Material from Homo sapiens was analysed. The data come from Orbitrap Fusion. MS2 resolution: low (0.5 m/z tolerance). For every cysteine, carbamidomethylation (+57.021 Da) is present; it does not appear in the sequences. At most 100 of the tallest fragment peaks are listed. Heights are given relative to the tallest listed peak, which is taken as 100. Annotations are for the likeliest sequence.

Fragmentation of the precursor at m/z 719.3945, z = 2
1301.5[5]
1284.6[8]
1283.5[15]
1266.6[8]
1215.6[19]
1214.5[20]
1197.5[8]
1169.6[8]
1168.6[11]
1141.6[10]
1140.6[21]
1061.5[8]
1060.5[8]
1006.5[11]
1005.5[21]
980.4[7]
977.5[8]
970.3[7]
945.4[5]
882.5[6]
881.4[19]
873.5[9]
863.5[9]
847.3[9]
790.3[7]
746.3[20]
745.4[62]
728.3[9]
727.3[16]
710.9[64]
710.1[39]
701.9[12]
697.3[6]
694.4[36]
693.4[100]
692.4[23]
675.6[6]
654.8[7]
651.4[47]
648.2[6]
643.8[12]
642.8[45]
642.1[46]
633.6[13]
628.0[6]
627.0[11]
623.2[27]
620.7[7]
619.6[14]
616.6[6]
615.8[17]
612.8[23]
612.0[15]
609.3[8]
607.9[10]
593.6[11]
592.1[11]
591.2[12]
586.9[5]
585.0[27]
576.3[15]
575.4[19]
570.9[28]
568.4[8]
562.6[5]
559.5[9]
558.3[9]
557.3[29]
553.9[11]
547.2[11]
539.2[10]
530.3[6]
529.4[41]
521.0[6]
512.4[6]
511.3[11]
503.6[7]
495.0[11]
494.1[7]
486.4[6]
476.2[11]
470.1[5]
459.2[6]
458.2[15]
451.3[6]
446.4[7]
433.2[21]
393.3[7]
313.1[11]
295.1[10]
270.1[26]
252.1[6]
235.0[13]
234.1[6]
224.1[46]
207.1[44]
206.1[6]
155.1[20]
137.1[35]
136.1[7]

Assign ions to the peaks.
136.1: Imm-Y
137.1: y1-H2O
155.1: y1
206.1: b2-H2O
207.1: b2-NH3
224.1: b2
252.1: y2-H2O
270.1: y2
433.2: y3
458.2: b4
459.2: b4 isotope
547.2: y4
557.3: b5
558.3: b5 isotope
559.5: y9++
607.9: y10++
642.8: b11++
648.2: y5
693.4: b6
694.4: b6 isotope
710.1: parent-H2O++
745.4: y6
746.3: y6 isotope
790.3: b7
863.5: a8 or y7-H2O
873.5: b8-H2O
881.4: y7
882.5: y7 isotope
980.4: y8
1005.5: b9
1006.5: b9 isotope
1140.6: a10
1168.6: b10
1169.6: b10 isotope
1214.5: y10
1215.6: y10 isotope
1266.6: b11-NH3
1283.5: b11
1284.6: b11 isotope

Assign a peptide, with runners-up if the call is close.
{"GR[Label:13C(6)15N(4)]PHVK[Label:13C(6)15N(2)]PTNYDK[Label:13C(6)15N(2)]": 0.99}